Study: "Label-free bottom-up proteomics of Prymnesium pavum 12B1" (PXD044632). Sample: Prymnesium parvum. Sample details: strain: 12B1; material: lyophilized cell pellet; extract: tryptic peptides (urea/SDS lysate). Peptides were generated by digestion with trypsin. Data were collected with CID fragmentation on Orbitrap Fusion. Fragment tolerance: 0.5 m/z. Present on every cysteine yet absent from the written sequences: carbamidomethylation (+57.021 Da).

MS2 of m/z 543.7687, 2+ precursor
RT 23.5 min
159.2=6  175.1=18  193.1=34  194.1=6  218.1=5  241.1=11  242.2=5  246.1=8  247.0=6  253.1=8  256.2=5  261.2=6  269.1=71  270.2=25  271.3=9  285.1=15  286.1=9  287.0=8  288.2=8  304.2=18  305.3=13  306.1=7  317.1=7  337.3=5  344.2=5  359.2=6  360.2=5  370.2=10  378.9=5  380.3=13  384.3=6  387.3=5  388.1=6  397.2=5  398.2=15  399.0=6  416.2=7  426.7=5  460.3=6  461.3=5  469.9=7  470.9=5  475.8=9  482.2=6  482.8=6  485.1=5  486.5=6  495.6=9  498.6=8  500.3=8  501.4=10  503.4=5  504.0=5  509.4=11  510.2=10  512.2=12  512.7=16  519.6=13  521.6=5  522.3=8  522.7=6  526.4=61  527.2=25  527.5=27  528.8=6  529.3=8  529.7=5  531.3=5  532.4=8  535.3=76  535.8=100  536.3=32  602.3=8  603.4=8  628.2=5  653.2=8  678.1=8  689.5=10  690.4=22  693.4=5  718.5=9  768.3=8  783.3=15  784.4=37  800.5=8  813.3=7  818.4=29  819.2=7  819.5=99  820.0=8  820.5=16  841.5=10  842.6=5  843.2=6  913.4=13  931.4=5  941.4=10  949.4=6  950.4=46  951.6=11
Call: HMESAATLAR, 99%
Calculated mass: 1085.5288 Da
Precursor error: -5.5 ppm
Intensity explained: 26%
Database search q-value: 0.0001
From protein: Gamma-soluble NSF attachment protein (AB1Y20_018208, A0AB34JQ90)
Observed mass: 1085.523 Da
Residues whose order the peaks leave open: none
Peaks accounted for: {"y1": 175.1, "a2": 241.1, "y2": 246.1, "b2": 269.1, "y3": 359.2, "a3": 370.2, "b3-H2O": 380.3, "b3": 398.2, "b3 iso1": 399.0, "y4": 460.3, "b4": 485.1, "y5": 531.3, "parent-NH3^2": 535.8, "y6": 602.3, "y7": 689.5, "y8-H2O": 800.5, "y8": 818.4, "b8": 841.5, "b8 iso1": 842.6, "y9-H2O": 931.4, "y9": 949.4}